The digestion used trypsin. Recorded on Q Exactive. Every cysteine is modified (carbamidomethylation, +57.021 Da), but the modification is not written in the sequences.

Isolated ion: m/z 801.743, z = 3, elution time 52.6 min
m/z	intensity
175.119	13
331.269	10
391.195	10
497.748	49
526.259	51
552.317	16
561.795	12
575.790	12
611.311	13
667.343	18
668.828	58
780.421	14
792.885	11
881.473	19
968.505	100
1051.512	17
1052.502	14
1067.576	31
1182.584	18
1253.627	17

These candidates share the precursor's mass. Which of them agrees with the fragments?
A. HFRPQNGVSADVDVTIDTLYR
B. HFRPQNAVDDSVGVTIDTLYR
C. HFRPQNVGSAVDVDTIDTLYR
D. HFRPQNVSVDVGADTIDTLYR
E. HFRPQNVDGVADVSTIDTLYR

The answer is E. Matched b and y ions by option: 5 for A, 5 for B, 5 for C, 6 for D and 14 for E.

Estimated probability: 99%
Fragment assignments:
- y_1, 175.119
- b_8^2, 497.748
- b_9^2, 526.259
- y_4, 552.317
- b_10^2, 575.790
- b_11^2, 611.311
- y_5, 667.343
- b_12^2, 668.828
- y_6, 780.421
- y_7, 881.473
- y_8, 968.505
- b_9, 1051.512
- y_9, 1067.576
- y_11, 1253.627